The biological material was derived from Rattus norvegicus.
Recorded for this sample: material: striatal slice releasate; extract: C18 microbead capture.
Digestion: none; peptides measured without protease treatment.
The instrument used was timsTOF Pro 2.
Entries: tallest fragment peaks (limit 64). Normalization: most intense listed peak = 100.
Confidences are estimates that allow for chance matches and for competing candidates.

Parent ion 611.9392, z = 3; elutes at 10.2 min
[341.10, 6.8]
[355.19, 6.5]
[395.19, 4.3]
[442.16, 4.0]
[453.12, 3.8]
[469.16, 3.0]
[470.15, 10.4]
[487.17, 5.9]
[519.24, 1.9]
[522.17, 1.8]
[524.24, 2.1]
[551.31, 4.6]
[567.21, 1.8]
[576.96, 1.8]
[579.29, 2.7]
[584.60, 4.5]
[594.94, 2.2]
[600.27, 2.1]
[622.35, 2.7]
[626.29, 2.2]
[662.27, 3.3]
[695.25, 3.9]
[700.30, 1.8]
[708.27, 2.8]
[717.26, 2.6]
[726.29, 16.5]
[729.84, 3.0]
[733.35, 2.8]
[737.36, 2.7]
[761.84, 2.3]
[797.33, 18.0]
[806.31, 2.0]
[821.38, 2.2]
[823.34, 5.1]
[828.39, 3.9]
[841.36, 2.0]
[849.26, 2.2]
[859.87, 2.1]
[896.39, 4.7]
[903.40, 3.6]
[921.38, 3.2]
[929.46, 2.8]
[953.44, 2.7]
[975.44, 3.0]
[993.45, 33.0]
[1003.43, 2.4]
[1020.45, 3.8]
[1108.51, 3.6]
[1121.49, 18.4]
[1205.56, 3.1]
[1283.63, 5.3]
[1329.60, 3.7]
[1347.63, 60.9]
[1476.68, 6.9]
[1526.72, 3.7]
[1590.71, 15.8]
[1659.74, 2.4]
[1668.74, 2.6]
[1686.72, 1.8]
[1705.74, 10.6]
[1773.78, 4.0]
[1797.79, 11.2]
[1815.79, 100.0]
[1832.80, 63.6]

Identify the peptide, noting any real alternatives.
QDNEPEKPVADSETKM[Oxidation] [99%]

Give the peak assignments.
395.19	y3
524.24	y4
726.29	y6
797.33	y7
896.39	y8
993.45	y9
1347.63	y12
1476.68	y13
1590.71	y14
1705.74	y15
487.17	b4
841.36	b7
519.24	b9^2
1108.51	b10
1668.74	b15
708.27	y6-H2O
929.46	y9-CH4SO
975.44	y9-H2O
1283.63	y12-CH4SO
1329.60	y12-H2O
729.84	y13-H2O^2
1526.72	y14-CH4SO
341.10	b3-NH3
469.16	b4-H2O
470.15	b4-NH3
567.21	b5-NH3
695.25	b6-H2O
823.34	b7-H2O
921.38	b8-NH3
1020.45	b9-NH3
761.84	b14-H2O^2
355.19	internal PEK
551.31	internal PEKPV
622.35	internal PEKPVA

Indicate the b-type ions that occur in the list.
b4, b7, b9, b10 and b15.

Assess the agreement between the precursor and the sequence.
Calc. m/z 611.9439, error -7.7 ppm.

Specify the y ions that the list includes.
y3, y4, y6, y7, y8, y9, y12, y13, y14 and y15.